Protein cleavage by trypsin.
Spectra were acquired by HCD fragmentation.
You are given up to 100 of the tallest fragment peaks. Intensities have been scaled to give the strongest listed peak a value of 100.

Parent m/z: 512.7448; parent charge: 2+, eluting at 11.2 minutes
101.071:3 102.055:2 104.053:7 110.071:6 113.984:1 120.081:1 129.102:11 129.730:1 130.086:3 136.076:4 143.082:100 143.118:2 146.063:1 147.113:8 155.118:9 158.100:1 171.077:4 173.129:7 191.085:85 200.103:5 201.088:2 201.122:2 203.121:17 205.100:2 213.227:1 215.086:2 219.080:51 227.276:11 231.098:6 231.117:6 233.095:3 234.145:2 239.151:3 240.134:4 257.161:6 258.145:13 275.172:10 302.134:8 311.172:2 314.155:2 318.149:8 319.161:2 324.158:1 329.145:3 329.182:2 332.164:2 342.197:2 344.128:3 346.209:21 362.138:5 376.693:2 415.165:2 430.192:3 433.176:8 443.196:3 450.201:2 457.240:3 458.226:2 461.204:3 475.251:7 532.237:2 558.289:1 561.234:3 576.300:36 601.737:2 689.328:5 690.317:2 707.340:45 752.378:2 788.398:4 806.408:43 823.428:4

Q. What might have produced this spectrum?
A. SMVMTEAQK (confident)

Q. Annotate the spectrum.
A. 147.113 [y(1)], 275.172 [y(2)], 346.209 [y(3)], 475.251 [y(4)], 576.300 [y(5)], 707.340 [y(6)], 806.408 [y(7)], 219.080 [b(2)], 318.149 [b(3)], 129.102 [y(1)-H2O], 130.086 [y(1)-NH3], 257.161 [y(2)-H2O], 258.145 [y(2)-NH3], 329.182 [y(3)-NH3], 457.240 [y(4)-H2O], 458.226 [y(4)-NH3], 558.289 [y(5)-H2O], 689.328 [y(6)-H2O], 690.317 [y(6)-NH3], 788.398 [y(7)-H2O], 191.085 [a(2)], 200.103 [int. AQ], 201.088 [int. EA], 203.121 [int. MV-CO], 205.100 [int. MT-CO], 215.086 [int. MT-H2O], 231.098 [int. TE], 231.117 [int. MV], 233.095 [int. MT], 302.134 [int. TEA], 314.155 [int. VMT-H2O], 329.145 [int. EAQ], 332.164 [int. VMT], 344.128 [int. MTE-H2O], 362.138 [int. MTE], 430.192 [int. TEAQ], 433.176 [int. MTEA], 461.204 [int. VMTE], 101.071 [Imm-Q], 102.055 [Imm-E], 104.053 [Imm-M]

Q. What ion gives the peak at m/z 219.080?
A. m/z 219.080, ion b(2), the first 2 residues (SM), charge 1+.